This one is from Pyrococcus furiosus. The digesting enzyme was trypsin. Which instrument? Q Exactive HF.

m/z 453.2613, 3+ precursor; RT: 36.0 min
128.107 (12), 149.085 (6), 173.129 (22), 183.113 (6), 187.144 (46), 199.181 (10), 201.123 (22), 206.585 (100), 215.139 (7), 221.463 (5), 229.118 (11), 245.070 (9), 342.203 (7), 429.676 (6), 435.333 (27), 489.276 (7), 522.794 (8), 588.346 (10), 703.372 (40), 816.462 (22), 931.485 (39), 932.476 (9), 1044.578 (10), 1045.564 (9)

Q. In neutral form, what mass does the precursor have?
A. 1356.762 Da, which is the difference m/z − 1.00728 multiplied by 3.

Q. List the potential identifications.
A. VTILDIDVARDK - 0.99

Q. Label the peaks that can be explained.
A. {"489.276": "y4", "588.346": "y5", "703.372": "y6", "816.462": "y7", "931.485": "y8", "1044.578": "y9", "522.794": "y9(2+)", "201.123": "b2", "183.113": "b2-H2O", "173.129": "a2", "187.144": "int TI-CO", "215.139": "int TI", "229.118": "int LD", "342.203": "int ILD"}

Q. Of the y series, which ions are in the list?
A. y4, y5, y6, y7, y8 and y9.

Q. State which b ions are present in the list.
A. b2.